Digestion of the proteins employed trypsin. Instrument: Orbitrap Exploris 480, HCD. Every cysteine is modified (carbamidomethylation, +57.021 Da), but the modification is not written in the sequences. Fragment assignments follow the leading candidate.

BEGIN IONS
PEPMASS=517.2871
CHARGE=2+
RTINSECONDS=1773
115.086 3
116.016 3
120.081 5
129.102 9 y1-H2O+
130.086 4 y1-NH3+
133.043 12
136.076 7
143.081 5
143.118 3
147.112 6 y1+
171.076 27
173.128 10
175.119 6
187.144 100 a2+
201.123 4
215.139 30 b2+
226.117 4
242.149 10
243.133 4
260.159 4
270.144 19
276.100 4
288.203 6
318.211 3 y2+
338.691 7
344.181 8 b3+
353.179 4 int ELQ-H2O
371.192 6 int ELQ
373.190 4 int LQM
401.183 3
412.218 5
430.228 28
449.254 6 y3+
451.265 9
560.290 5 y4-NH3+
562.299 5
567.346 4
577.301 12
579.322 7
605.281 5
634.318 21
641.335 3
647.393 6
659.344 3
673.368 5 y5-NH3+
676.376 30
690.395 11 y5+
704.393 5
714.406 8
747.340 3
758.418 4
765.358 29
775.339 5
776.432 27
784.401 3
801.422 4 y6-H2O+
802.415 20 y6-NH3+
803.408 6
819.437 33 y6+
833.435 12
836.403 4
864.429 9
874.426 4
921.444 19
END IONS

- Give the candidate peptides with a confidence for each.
  TIELQMK(+43.01)K [0.90]

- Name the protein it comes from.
  NADPH oxidase 2 (CYBB, P04839), residues 307 to 314.

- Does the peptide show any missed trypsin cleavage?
  Missed sites: 0.

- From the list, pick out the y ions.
  y1, y2, y3, y5 and y6.

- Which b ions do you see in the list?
  b2 and b3.